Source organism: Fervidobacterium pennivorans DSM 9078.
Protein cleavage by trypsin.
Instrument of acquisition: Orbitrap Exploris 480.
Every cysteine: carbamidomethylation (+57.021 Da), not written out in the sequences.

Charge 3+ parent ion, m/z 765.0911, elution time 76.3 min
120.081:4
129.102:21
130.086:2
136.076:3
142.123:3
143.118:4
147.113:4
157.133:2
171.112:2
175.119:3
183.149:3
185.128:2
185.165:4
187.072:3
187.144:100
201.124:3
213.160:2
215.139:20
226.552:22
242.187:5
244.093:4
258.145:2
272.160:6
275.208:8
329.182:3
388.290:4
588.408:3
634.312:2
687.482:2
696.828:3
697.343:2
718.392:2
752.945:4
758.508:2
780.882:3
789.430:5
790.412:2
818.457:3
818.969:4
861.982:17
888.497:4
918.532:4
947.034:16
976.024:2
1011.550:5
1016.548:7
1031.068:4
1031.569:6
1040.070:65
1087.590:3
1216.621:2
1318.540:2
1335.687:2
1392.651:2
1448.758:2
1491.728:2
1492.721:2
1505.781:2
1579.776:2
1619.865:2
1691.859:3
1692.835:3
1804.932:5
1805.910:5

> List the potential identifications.
TIGEGLSMGERYQLAVSLLKK
Chance of being right: 99%

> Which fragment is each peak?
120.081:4 [?]
129.102:21 [y1-H2O]
130.086:2 [y1-NH3]
136.076:3 [immonium Y]
142.123:3 [?]
143.118:4 [int IG-CO]
147.113:4 [y1]
157.133:2 [?]
171.112:2 [int IG]
175.119:3 [?]
183.149:3 [?]
185.128:2 [?]
185.165:4 [?]
187.072:3 [int GE]
187.144:100 [a2]
201.124:3 [int LS]
213.160:2 [?]
215.139:20 [b2]
226.552:22 [?]
242.187:5 [int LK]
244.093:4 [int GEG]
258.145:2 [int GLS]
272.160:6 [b3]
275.208:8 [y2]
329.182:3 [?]
388.290:4 [y3]
588.408:3 [y5]
634.312:2 [?]
687.482:2 [y6]
696.828:3 [?]
697.343:2 [?]
718.392:2 [?]
752.945:4 [y13 2+]
758.508:2 [y7]
780.882:3 [?]
789.430:5 [?]
790.412:2 [?]
818.457:3 [y14 2+]
818.969:4 [?]
861.982:17 [y15 2+]
888.497:4 [?]
918.532:4 [y16 2+]
947.034:16 [y17 2+]
976.024:2 [?]
1011.550:5 [y18 2+]
1016.548:7 [?]
1031.068:4 [y19-H2O 2+]
1031.569:6 [y19-H2O 2+ 13C]
1040.070:65 [y19 2+]
1087.590:3 [?]
1216.621:2 [?]
1318.540:2 [?]
1335.687:2 [?]
1392.651:2 [?]
1448.758:2 [?]
1491.728:2 [?]
1492.721:2 [?]
1505.781:2 [?]
1579.776:2 [?]
1619.865:2 [?]
1691.859:3 [?]
1692.835:3 [?]
1804.932:5 [?]
1805.910:5 [?]
Likely also present: IAEEAGAVAVMALER, charge 2, m/z 765.40; its peaks: y1 175.119, b2 185.128, y6 718.392, y7 789.430, y8 888.497, y11 1087.590